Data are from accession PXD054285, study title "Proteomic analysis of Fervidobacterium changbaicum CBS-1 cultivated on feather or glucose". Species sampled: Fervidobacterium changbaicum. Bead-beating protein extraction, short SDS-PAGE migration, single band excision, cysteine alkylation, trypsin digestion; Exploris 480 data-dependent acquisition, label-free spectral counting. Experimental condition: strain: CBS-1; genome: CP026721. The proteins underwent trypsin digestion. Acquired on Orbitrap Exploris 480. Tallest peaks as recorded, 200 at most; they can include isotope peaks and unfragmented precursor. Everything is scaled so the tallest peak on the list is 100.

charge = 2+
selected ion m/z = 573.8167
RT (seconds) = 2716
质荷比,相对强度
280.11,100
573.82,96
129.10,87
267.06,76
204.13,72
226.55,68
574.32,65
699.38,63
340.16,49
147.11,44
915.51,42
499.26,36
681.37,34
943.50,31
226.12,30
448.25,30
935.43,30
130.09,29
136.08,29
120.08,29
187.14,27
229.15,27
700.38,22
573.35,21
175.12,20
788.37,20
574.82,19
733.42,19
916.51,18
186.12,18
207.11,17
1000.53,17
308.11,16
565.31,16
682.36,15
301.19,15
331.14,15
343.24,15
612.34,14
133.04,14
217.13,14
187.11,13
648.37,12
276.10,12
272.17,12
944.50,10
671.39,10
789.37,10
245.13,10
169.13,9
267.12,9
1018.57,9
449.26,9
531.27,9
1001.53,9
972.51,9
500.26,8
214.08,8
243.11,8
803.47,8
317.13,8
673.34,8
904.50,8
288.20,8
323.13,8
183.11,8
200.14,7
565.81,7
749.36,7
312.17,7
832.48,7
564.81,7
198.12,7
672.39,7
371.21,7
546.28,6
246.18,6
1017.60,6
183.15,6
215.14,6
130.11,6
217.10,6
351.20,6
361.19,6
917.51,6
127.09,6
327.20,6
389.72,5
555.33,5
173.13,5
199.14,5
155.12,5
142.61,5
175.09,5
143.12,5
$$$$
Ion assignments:
* 573.82 = precursor 2+
* 129.10 = y1-H2O
* 204.13 = y2
* 574.32 = precursor 2+ iso1
* 699.38 = b6
* 147.11 = y1
* 499.26 = b4
* 681.37 = b6-H2O
* 943.50 = b8
* 448.25 = y4
* 130.09 = y1-NH3
* 120.08 = imm. F
* 700.38 = b6 iso1
* 186.12 = y2-H2O
* 1000.53 = b9
* 565.31 = precursor-NH3 2+
* 612.34 = b5
* 187.11 = y2-NH3
* 648.37 = y6
* 944.50 = b8 iso1
* 449.26 = y4 iso1
* 1001.53 = b9 iso1
* 972.51 = y9-H2O
* 500.26 = b4 iso1
* 565.81 = precursor-NH3 2+ iso1
* 564.81 = precursor-H2O 2+
* 130.11 = y1-H2O iso1
* 351.20 = y3
Match: RINDLSPFGK
How sure: 99%
Modifications: none
Chemical formula: C51H83N15O15
Calculated monoisotopic mass: 1145.6193 Da
Mass error: -0.4 ppm
Share of listed intensity explained: 44%
Organism: Fervidobacterium changbaicum
Neutral mass: 1145.619 Da
Residues the ladder does not order: R1-D4